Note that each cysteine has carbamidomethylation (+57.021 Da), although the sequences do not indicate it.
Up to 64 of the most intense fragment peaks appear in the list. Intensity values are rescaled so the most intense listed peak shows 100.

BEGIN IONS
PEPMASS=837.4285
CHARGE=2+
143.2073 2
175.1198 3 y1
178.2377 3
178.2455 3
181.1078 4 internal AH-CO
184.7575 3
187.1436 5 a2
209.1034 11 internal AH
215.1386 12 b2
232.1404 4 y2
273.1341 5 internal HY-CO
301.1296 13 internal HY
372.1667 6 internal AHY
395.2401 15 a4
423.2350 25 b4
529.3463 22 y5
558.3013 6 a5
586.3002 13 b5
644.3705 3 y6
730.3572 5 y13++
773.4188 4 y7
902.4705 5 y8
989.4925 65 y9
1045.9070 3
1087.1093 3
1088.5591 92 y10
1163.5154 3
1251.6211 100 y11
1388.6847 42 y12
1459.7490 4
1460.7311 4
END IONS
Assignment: TLAHYVSEEDLAIGR (confident)
Modifications: none
Molecular formula: C73H116N20O25
Theoretical neutral mass: 1672.8420 Da

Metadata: Organisms in this study: Spodoptera frugiperda and Trichoplusia ni. Sample details: strain: High Five; material: cells; extract: tryptic peptides, high pH reversed-phase prefractionated; method: MaxQuant Andromeda peak list, HCD FTMS. Enzyme: trypsin. The software merged each recognised isotope cluster into one peak at charge 1.